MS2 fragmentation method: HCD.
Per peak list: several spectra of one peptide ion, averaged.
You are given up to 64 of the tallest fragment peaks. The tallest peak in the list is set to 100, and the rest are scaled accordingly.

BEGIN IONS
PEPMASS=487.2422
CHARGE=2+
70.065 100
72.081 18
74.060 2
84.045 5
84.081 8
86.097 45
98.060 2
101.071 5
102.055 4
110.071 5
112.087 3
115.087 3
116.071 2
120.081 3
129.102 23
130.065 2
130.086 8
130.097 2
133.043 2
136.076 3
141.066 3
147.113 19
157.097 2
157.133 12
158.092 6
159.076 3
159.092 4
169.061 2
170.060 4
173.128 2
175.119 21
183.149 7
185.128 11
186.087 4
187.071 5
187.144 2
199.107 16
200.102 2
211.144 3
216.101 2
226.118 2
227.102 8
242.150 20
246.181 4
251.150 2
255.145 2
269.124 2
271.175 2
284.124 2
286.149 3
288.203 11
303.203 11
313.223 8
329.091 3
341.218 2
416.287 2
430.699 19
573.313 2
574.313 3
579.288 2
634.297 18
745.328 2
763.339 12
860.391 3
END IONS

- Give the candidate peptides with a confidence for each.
  LPEGC(+57.02)ELR
Probability correct: 99%

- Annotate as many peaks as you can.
  70.065 -> P immonium | 84.045 -> E-H2O immonium | 86.097 -> L/I immonium | 102.055 -> E immonium | 112.087 -> R-NH3 immonium | 133.043 -> C(cam) immonium | 158.092 -> y1-NH3 | 159.076 -> int(EG-CO) | 169.061 -> int(EG-H2O) | 175.119 -> y1 | 183.149 -> a2 | 187.071 -> int(EG) | 199.107 -> int(PE-CO) | 211.144 -> b2 | 227.102 -> int(PE) | 271.175 -> y2-NH3 | 284.124 -> int(PEG) | 288.203 -> y2 | 430.699 -> y7^2 | 634.297 -> y5 | 745.328 -> y6-H2O | 763.339 -> y6 | 860.391 -> y7

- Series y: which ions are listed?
  y1, y2, y5, y6 and y7.

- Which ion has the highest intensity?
  m/z 70.065: P immonium, the immonium ion of proline.